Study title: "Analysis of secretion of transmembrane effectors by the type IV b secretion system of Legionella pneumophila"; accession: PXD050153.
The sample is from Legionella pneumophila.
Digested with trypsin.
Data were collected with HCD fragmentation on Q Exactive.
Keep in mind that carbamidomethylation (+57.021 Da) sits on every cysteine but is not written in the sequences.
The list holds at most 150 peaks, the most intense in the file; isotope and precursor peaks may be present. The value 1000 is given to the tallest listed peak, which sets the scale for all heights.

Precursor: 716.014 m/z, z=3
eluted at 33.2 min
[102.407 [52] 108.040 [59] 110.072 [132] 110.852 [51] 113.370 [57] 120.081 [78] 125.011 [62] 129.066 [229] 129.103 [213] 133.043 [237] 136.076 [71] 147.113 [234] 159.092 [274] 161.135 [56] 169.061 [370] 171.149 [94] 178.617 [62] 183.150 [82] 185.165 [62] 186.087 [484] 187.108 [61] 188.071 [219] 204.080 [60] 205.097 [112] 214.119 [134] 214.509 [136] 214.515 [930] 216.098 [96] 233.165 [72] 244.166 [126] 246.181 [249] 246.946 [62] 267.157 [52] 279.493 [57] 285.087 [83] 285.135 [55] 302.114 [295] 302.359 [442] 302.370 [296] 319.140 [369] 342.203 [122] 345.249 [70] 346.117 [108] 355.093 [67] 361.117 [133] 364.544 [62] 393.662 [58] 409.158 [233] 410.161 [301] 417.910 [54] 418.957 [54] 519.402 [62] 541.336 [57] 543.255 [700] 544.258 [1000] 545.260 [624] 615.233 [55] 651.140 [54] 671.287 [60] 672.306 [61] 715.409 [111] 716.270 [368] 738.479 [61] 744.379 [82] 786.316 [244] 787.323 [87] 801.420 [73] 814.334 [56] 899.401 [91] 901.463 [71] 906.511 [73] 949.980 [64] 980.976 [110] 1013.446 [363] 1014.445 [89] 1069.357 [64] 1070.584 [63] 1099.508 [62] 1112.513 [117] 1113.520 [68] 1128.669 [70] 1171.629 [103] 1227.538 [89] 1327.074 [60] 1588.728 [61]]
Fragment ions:
m/z 147.113: y1
m/z 246.181: y2
m/z 345.249: y3
m/z 906.511: y8
m/z 744.379: y13++
m/z 980.976: y17++
m/z 186.087: b2
m/z 346.117: b3
m/z 129.103: y1-H2O
m/z 169.061: b2-NH3
m/z 110.072: imm. H
m/z 120.081: imm. F
m/z 133.043: imm. C(cam)
Suggested sequence: GQCAELCGINHGFM(+15.99)PIVVK
Probability correct: 0.90
Modifications: oxidation on M14
Calculated mass: 2145.0169 Da
Explained intensity: 18%
Measured neutral mass: 2145.020 Da
Order taken from the database: G1-Q2, A4-L6, C7-H11, G12-I16